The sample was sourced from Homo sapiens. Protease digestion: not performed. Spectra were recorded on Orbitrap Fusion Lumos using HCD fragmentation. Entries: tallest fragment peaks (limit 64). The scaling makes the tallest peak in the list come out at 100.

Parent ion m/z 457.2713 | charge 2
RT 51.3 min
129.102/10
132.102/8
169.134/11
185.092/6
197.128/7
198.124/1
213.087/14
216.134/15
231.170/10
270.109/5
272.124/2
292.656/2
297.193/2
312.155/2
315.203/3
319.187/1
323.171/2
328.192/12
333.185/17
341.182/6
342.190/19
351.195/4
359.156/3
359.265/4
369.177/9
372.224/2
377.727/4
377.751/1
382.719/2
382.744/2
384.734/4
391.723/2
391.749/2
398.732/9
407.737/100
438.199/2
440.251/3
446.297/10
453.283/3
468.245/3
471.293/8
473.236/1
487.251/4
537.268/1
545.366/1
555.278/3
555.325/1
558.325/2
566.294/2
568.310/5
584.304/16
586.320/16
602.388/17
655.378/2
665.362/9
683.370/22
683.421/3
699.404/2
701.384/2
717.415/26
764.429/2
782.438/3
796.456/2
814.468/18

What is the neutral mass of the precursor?
912.528 Da = 2 × (m/z − 1.00728).

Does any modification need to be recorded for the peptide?
No modification to report.

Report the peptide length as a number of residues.
Number of residues: 9.

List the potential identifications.
- VPDGVSKVL [99%]

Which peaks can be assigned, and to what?
132.102 (y1) | 169.134 (a2) | 185.092 (internal-PD-CO) | 197.128 (b2) | 198.124 (internal-SK-H2O) | 213.087 (internal-PD) | 216.134 (internal-SK) | 231.170 (y2) | 270.109 (internal-PDG) | 272.124 (internal-DGV) | 297.193 (internal-VSK-H2O) | 312.155 (b3) | 315.203 (internal-VSK) | 333.185 (b7-H2O 2+) | 341.182 (a4) | 342.190 (b7 2+) | 359.156 (internal-DGVS) | 359.265 (y3) | 369.177 (b4) | 372.224 (internal-GVSK) | 382.719 (b8-H2O 2+) | 391.723 (b8 2+) | 398.732 (y8-H2O 2+) | 407.737 (y8 2+) | 440.251 (a5) | 446.297 (y4) | 468.245 (b5) | 537.268 (b6-H2O) | 545.366 (y5) | 555.278 (b6) | 584.304 (internal-PDGVSK) | 602.388 (y6) | 655.378 (a7) | 665.362 (b7-H2O) | 683.370 (b7) | 699.404 (y7-H2O) | 717.415 (y7) | 764.429 (b8-H2O) | 782.438 (b8) | 796.456 (y8-H2O) | 814.468 (y8)

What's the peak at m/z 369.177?
m/z 369.177 is b4: the first 4 residues (VPDG), charge 1+.